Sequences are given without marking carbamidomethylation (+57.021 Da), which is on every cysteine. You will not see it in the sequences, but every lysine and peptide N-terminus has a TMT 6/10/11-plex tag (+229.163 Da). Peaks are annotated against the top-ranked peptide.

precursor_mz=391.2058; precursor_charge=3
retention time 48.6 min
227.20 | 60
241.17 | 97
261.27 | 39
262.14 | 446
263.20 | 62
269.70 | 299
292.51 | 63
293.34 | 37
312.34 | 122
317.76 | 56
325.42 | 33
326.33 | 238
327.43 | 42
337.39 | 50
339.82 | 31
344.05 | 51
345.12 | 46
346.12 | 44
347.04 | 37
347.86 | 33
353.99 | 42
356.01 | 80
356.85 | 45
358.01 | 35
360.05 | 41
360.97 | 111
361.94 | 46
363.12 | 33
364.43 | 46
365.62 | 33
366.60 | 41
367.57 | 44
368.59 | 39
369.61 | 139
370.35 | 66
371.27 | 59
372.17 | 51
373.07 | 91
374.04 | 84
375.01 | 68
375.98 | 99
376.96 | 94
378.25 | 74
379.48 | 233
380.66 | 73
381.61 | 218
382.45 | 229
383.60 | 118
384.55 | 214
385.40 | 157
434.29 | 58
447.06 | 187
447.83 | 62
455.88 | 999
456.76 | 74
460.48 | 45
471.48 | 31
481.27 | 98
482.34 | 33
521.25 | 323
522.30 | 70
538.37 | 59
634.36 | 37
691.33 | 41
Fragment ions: 262.14 y(2) | 434.29 y(4) | 521.25 y(5) | 691.33 y(7) | 481.27 b(2) | 241.17 b(2)^2+ | 538.37 b(3) | 269.70 b(3)^2+ | 326.33 b(4)^2+ | 369.61 b(5)^2+ | 455.88 b(7)^2+ | 482.34 b(2) iso1 | 522.30 y(5) iso1
Possible identities:
1. NHGLSGDSR: 0.99
Chemical formula: C44[13C]4H79N16[15N]O17
Calculated monoisotopic mass: 1170.5944 Da
Bonds covered: 5 of 8
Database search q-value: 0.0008
Precursor neutral mass: 1170.596 Da

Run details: Sample origin: Synechococcus elongatus PCC 7942 = FACHB-805. For digestion, trypsin was used. The spectra come from Orbitrap Fusion Lumos, and fragmentation was by CID. Fragments were measured at unit resolution, so match them within 0.5 m/z.